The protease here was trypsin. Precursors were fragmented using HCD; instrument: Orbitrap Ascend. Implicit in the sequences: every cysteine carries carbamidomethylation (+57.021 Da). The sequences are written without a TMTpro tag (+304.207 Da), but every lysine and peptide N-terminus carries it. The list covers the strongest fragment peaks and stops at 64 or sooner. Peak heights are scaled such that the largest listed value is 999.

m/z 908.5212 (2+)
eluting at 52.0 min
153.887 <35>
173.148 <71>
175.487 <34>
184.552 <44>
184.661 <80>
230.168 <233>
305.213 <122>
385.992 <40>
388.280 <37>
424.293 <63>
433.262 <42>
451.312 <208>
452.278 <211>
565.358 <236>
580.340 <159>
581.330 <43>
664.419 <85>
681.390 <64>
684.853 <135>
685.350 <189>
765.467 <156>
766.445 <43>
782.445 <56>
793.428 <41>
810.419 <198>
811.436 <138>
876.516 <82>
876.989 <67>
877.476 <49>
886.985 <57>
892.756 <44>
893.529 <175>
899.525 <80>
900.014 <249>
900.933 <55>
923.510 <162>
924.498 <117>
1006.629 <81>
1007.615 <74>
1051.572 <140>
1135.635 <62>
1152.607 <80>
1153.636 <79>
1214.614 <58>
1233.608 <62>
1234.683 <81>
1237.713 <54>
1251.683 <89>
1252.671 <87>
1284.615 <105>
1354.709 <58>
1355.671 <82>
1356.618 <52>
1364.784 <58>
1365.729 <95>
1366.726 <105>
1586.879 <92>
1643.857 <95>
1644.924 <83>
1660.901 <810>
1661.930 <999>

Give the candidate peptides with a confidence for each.
FQTEIQTVNK, 99%

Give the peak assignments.
451.312,y1
565.358,y2
664.419,y3
765.467,y4
893.529,y5
1006.629,y6
1135.635,y7
1364.784,y9
452.278,b1
580.340,b2
681.390,b3
810.419,b4
923.510,b5
1051.572,b6
1152.607,b7
1251.683,b8
1365.729,b9
876.516,y5-NH3
1234.683,b8-NH3
424.293,a1
899.525,p-H2O(2+)
900.014,p-NH3(2+)
305.213,cleaved tag
1366.726,b9 isotope

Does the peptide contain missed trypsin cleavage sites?
Zero.

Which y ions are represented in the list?
y1, y2, y3, y4, y5, y6, y7 and y9.

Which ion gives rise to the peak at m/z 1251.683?
You are looking at b8 at m/z 1251.683, which corresponds to the first 8 residues (FQTEIQTV), charge 1+.